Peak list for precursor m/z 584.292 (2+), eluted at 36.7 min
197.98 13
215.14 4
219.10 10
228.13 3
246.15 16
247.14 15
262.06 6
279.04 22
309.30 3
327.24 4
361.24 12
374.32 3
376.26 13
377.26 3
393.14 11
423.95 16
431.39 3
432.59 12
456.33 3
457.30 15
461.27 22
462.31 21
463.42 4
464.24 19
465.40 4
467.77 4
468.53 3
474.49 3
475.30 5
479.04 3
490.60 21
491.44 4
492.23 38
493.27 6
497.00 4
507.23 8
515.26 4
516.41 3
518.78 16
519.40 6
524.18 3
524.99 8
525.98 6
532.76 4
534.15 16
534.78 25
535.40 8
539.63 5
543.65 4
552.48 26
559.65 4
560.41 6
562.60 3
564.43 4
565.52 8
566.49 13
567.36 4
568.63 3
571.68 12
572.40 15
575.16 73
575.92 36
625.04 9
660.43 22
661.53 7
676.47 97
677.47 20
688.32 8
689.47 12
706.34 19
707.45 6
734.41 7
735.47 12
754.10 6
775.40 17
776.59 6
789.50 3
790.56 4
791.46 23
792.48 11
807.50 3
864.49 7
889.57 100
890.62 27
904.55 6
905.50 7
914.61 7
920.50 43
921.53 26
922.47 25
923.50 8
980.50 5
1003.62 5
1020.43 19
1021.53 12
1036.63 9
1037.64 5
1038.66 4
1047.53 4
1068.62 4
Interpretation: MM[Oxidation]NVTLTDVK, probable or M[Oxidation]MNVTLTDVK, outside chance
Too few site-determining ions to place the modification firmly.
Calculated monoisotopic mass: 1166.5675 Da | Intensity explained: 43% | Backbone bonds with an ion: 7 of 9 | Protein: L-threonine dehydratase catabolic TdcB (tdcB, Q182J9) | Location: 1-10 | Protein's organism: Clostridioides difficile | Neutral mass: 1166.569 Da
Peaks accounted for (top candidate):
246.15 → y2 +VK
361.24 → y3 +D
462.31 → y4 +T
676.47 → y6 +TL
775.40 → y7 +V
889.57 → y8 +N
1036.63 → y9 +M[Oxidation]
518.78 → y9(2+)
279.04 → b2 +MM[Oxidation]
393.14 → b3 +N
492.23 → b4 +V
706.34 → b6 +TL
807.50 → b7 +T
688.32 → b6-H2O
464.24 → a4
575.16 → prec-H2O(2+)
463.42 → y4 iso1
493.27 → b4 iso1
677.47 → y6 iso1
707.45 → b6 iso1
776.59 → y7 iso1
890.62 → y8 iso1
1037.64 → y9 iso1

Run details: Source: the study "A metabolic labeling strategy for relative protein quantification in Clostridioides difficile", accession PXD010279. Species sampled: Clostridioides difficile 630. Sample details: strain: 630Δerm; material: cells; extract: cytosolic protein fraction; medium: brain heart infusion (BHI) complex medium; time: late exponential phase; internal standard: 15N-labelled cells grown on 15N-CDCM. Cleaved with trypsin. Acquired on LTQ Orbitrap Velos with CID. Fragment tolerance: 0.5 m/z.